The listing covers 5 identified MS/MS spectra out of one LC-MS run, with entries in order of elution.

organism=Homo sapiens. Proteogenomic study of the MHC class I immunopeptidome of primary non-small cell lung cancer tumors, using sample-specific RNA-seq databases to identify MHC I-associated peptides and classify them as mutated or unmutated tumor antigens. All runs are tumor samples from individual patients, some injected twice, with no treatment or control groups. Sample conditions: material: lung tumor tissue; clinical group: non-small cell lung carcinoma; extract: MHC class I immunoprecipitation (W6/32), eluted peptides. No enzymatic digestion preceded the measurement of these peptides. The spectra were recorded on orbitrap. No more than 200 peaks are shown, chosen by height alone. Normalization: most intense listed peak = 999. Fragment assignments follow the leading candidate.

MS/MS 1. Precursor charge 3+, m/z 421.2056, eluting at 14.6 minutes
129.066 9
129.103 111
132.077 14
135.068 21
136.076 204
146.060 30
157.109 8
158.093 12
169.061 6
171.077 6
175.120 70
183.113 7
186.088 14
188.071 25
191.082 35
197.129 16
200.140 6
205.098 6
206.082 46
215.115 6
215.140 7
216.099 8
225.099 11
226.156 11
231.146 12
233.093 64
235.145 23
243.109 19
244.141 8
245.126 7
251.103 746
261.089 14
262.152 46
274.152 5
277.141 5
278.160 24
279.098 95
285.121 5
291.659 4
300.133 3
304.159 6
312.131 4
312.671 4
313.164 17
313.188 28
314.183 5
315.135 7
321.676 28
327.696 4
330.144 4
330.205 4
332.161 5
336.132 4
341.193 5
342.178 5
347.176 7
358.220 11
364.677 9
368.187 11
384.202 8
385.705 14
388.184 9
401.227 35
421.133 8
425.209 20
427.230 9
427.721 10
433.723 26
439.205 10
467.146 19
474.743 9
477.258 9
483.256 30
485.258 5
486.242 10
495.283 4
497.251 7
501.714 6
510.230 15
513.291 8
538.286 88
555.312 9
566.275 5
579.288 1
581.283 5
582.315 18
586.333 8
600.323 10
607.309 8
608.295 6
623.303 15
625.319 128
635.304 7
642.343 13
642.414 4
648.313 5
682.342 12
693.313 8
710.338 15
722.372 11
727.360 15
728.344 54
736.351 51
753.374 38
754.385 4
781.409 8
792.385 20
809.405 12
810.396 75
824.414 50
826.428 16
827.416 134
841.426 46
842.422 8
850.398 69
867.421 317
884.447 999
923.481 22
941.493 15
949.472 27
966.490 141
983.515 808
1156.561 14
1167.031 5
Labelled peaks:
- 175.120: y1
- 262.152: y2
- 555.312: y4
- 278.160: y4^2+
- 642.343: y5
- 321.676: y5^2+
- 385.705: y6^2+
- 884.447: y8
- 983.515: y9
- 279.098: b2
- 157.109: y1-H2O
- 158.093: y1-NH3
- 244.141: y2-H2O
- 245.126: y2-NH3
- 401.227: y3-NH3
- 538.286: y4-NH3
- 625.319: y5-NH3
- 312.671: y5-H2O^2+
- 313.164: y5-NH3^2+
- 753.374: y6-NH3
- 810.396: y7-NH3
- 867.421: y8-NH3
- 433.723: y8-H2O^2+
- 966.490: y9-NH3
- 483.256: y9-H2O^2+
- 261.089: b2-H2O
- 251.103: a2
- 186.088: internal GQ
- 216.099: internal QS
- 225.099: internal SH
- 243.109: internal GGQ
- 330.144: internal GGQS
- 342.178: internal VGGQ
- 136.076: Imm-Y
Candidates:
#1 DYVGGQSHRSR (confident)
Calculated monoisotopic mass: 1260.5959 Da

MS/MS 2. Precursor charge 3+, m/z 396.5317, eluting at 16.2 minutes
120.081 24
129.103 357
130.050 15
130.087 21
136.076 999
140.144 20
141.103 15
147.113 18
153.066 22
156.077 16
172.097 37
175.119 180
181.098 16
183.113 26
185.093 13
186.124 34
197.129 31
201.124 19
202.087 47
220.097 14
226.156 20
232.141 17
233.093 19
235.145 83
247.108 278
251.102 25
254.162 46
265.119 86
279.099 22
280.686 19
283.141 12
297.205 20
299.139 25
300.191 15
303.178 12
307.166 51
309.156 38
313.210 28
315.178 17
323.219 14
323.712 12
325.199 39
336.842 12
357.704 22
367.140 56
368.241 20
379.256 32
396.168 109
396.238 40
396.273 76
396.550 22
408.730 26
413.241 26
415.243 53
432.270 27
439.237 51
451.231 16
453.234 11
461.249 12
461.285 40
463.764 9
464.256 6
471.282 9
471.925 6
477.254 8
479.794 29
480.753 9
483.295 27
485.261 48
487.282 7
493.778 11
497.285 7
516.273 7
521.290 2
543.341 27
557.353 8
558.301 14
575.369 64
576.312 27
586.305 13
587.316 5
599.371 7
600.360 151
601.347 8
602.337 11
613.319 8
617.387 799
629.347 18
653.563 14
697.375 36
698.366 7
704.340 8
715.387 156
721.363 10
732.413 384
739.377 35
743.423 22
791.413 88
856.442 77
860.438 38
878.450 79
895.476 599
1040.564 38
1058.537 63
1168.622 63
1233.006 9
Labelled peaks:
- 175.119: y1
- 432.270: y3
- 280.686: y4^2+
- 617.387: y5
- 732.413: y6
- 895.476: y7
- 1058.537: y8
- 313.210: y2-H2O
- 415.243: y3-NH3
- 543.341: y4-NH3
- 599.371: y5-H2O
- 600.360: y5-NH3
- 300.191: y5-H2O^2+
- 715.387: y6-NH3
- 357.704: y6-H2O^2+
- 878.450: y7-NH3
- 439.237: y7-H2O^2+
- 265.119: a2
- 186.124: internal GK
- 251.102: internal YD-CO
- 279.099: internal YD
- 136.076: Imm-Y
Candidates:
#1 EYYDGKTRR (confident)
Calculated monoisotopic mass: 1186.5731 Da

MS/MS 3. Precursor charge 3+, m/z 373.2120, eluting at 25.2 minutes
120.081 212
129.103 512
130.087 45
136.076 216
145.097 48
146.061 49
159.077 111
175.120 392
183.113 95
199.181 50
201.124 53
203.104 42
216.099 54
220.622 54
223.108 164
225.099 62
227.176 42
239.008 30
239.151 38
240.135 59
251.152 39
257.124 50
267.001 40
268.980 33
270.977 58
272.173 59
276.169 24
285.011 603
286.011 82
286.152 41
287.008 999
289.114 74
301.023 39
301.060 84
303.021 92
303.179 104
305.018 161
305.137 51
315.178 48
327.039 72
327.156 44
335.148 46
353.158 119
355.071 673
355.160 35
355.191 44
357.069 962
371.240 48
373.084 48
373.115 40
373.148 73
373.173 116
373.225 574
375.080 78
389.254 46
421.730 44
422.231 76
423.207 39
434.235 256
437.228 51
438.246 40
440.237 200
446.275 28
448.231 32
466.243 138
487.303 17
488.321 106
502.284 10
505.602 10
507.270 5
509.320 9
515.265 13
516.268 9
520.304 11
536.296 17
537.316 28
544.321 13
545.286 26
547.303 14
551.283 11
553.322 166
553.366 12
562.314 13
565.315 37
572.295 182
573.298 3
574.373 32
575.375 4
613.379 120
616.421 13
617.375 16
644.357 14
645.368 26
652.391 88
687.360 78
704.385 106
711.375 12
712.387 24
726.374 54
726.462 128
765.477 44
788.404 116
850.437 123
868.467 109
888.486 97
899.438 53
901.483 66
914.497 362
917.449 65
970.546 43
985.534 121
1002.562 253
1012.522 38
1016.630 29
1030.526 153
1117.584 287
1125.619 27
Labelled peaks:
- 175.120: y1
- 303.179: y2
- 440.237: y3
- 220.622: y3^2+
- 553.322: y4
- 652.391: y5
- 765.477: y6
- 225.099: b2
- 353.158: b3
- 466.243: b4
- 565.315: b5
- 286.152: y2-NH3
- 423.207: y3-NH3
- 536.296: y4-NH3
- 335.148: b3-H2O
- 448.231: b4-H2O
- 547.303: b5-H2O
- 438.246: a4
- 537.316: a5
Candidates:
#1 HSQLVIHQR (probable)
Calculated monoisotopic mass: 1116.6152 Da

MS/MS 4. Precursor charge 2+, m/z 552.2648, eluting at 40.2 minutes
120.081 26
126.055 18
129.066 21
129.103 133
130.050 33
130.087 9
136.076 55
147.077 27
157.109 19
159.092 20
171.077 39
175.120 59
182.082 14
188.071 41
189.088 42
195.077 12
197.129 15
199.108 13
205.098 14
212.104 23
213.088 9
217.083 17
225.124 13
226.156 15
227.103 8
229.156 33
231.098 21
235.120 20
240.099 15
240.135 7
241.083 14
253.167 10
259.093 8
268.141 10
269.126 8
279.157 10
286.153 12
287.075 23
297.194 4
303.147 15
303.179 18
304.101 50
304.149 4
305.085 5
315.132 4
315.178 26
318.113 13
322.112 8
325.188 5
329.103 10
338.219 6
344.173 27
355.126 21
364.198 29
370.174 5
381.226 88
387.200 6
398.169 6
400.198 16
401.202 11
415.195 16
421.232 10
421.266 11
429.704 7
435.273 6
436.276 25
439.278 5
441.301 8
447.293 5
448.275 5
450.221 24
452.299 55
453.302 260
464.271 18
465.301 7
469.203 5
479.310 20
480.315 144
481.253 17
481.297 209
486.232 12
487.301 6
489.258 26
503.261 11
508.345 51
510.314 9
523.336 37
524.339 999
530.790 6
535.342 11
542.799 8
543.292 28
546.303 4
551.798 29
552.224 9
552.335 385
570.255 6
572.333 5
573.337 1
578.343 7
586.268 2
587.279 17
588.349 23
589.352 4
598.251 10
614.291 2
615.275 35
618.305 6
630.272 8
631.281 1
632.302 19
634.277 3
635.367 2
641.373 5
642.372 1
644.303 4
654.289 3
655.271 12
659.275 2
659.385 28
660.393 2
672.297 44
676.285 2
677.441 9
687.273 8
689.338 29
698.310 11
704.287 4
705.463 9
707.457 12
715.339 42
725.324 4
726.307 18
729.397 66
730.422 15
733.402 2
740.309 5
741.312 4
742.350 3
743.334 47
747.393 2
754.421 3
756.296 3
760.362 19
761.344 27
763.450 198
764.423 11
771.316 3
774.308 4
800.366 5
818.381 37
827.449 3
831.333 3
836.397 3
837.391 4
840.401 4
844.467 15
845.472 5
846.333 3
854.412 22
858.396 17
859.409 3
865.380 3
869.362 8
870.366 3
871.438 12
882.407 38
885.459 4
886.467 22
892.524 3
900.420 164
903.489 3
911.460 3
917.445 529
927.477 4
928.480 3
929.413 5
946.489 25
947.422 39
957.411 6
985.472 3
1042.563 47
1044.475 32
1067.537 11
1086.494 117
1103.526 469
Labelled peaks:
- 205.098: y1
- 489.258: y4
- 618.305: y5
- 689.338: y6
- 818.381: y7
- 947.422: y8
- 286.153: b2
- 415.195: b3
- 486.232: b4
- 615.275: b5
- 672.297: b6
- 743.334: b7
- 450.221: b8^2+
- 344.173: y2-NH3
- 800.366: y7-H2O
- 929.413: y8-H2O
- 268.141: b2-H2O
- 269.126: b2-NH3
- 398.169: b3-NH3
- 469.203: b4-NH3
- 598.251: b5-NH3
- 654.289: b6-H2O
- 655.271: b6-NH3
- 725.324: b7-H2O
- 726.307: b7-NH3
- 882.407: b8-NH3
- 387.200: a3
- 587.279: a5
- 644.303: a6
- 715.339: a7
- 1103.526: p
- 159.092: Imm-W
Candidates:
#1 REEAEGARW (probable)
Calculated monoisotopic mass: 1102.5156 Da

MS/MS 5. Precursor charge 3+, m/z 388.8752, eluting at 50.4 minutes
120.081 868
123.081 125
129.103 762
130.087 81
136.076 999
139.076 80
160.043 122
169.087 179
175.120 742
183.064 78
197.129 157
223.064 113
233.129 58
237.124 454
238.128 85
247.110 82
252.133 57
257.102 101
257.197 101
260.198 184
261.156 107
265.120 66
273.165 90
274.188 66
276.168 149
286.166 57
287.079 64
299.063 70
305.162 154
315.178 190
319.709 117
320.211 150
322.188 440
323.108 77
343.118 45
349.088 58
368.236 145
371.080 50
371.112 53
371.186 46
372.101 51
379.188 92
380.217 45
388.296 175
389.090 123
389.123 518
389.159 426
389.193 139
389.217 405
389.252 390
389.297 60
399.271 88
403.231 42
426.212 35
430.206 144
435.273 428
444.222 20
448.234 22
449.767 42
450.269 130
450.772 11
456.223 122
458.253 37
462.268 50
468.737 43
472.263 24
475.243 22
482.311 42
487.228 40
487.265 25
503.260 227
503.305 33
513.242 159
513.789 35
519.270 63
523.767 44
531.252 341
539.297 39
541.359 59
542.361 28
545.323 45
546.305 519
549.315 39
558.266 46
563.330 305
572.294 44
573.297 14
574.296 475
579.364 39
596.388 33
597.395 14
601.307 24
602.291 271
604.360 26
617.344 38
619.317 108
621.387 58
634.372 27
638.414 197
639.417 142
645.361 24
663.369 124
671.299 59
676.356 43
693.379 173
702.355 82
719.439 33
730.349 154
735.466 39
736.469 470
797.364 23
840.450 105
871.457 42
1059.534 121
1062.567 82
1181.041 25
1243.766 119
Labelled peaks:
- 175.120: y1
- 322.188: y2
- 435.273: y3
- 563.330: y4
- 634.372: y5
- 539.297: y9^2+
- 315.178: b3
- 430.206: b4
- 531.252: b5
- 602.291: b6
- 730.349: b7
- 305.162: y2-NH3
- 545.323: y4-H2O
- 546.305: y4-NH3
- 617.344: y5-NH3
- 513.242: b5-H2O
- 503.260: a5
- 574.296: a6
- 702.355: a7
- 389.217: internal QIF
- 444.222: internal ARDT
- 120.081: Imm-F
Candidates:
#1 SARDTAQIFR (confident)
Calculated monoisotopic mass: 1163.6047 Da